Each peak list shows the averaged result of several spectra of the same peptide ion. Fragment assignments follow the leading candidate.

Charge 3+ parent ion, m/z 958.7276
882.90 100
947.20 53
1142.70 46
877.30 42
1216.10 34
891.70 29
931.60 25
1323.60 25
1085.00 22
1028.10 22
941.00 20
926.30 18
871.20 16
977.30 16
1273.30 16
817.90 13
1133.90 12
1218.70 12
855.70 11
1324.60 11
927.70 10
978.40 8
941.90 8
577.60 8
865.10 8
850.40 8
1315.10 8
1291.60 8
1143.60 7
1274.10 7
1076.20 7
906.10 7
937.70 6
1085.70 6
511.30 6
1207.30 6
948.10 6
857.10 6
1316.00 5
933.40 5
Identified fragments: y5 at 511.30, y14^2+ at 817.90, y15^2+ +F at 891.70, y17^2+ +TA at 977.30, y18^2+ +T at 1028.10, y19^2+ +N at 1085.00, y20^2+ +D at 1142.70, y21^2+ +M(+15.99) at 1216.10, y22^2+ +N at 1273.30, y23^2+ +T at 1323.60, y23^3+ at 882.90
Sequences that fit:
#1 VETNM(+15.99)DNTTAFYDSDHDEYVSYGGK (fairly confident)
Formula: C122H172N30O49S
Cleavages seen: 10 of 24
Stretches of unproven order: V1-E2, T9-A10, Y12-V20, S21-K25

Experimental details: The sample comes from Schizosaccharomyces pombe. The method of fragmentation was CID. Fragment masses are of low resolution, good to about 0.5 m/z.